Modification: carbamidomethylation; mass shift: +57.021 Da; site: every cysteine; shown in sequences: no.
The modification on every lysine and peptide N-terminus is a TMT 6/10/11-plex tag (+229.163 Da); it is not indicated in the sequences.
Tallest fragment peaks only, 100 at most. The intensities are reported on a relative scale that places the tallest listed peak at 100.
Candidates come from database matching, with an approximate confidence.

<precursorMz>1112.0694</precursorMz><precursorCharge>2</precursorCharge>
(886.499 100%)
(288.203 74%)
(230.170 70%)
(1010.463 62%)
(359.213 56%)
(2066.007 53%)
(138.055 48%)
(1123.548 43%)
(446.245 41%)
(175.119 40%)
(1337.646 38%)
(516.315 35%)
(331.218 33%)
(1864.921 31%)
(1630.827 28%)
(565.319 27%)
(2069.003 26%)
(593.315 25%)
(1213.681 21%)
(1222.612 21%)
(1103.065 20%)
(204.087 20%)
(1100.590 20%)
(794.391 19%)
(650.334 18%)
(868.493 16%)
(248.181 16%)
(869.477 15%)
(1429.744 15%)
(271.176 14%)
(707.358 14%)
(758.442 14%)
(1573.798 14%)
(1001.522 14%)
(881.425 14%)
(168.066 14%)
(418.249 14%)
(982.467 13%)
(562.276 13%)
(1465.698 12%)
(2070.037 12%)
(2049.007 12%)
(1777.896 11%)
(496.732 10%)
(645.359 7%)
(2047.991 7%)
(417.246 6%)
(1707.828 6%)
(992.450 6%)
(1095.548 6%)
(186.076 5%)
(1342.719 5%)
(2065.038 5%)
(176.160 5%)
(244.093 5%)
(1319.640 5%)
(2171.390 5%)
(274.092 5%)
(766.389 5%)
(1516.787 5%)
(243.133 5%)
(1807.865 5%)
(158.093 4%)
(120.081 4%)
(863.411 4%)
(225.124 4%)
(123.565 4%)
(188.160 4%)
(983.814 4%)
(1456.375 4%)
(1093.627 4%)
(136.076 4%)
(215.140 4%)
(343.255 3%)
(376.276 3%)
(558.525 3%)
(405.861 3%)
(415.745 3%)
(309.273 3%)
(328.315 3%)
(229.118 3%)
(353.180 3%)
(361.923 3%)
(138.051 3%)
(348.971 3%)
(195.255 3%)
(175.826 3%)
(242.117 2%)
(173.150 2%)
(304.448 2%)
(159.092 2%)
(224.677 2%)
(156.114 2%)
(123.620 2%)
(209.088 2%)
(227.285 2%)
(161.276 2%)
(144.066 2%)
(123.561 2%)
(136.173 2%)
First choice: ESFGGSSEIVDQLEVEIR (0.99)
PTMs: only the fixed ones | Calculated mass: 2222.1269 Da | Error: -1.2 ppm | Matched intensity: 76% | Bonds covered: 17 of 17 | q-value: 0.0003 | Protein match: Olfactomedin-4 (OLFM4, Q6UX06) | Location: 175-192 | Measured neutral mass: 2222.124 Da
Assignments:
* 120.08 = immonium F
* 158.09 = y1-NH3
* 175.12 = y1
* 215.14 = internal EI-CO
* 225.12 = internal EI-H2O
* 229.12 = internal EV
* 230.17 = whole tag
* 243.13 = internal EI
* 244.09 = internal DQ
* 271.18 = y2-NH3
* 288.20 = y2
* 331.22 = a1
* 359.21 = b1
* 417.25 = y3
* 418.25 = a2
* 446.25 = b2
* 516.32 = y4
* 565.32 = a3
* 593.32 = b3
* 645.36 = y5
* 650.33 = b4
* 707.36 = b5
* 758.44 = y6
* 766.39 = a6
* 794.39 = b6
* 863.41 = b7-H2O
* 868.49 = y7-H2O
* 869.48 = y7-NH3
* 881.43 = b7
* 886.50 = y7
* 982.47 = a8
* 992.45 = b8-H2O
* 1001.52 = y8
* 1010.46 = b8
* 1095.55 = a9
* 1100.59 = y9
* 1103.07 = precursor-H2O++
* 1123.55 = b9
* 1213.68 = y10
* 1222.61 = b10
* 1319.64 = b11-H2O
* 1337.65 = b11
* 1342.72 = y11
* 1429.74 = y12
* 1465.70 = b12
* 1516.79 = y13
* 1573.80 = y14
* 1630.83 = y15
* 1707.83 = b14
* 1777.90 = y16
* 1864.92 = y17
* 2049.01 = b17

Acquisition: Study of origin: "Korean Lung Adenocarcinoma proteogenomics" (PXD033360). Organism of origin: Homo sapiens. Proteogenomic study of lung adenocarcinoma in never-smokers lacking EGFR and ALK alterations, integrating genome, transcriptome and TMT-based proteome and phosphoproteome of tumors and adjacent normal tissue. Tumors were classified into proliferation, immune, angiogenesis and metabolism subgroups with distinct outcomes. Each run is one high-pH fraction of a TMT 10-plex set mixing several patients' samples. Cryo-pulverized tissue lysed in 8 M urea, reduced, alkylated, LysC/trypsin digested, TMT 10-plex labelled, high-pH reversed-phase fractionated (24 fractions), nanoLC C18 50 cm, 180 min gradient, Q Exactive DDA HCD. Experimental condition: material: lung tissue; clinical group: never-smoker lung adenocarcinoma without EGFR or ALK alteration; extract: tryptic peptides, high-pH reversed-phase fraction, global proteome; fraction: 14. Proteolysis was carried out with trypsin. Instrument: Q Exactive, HCD.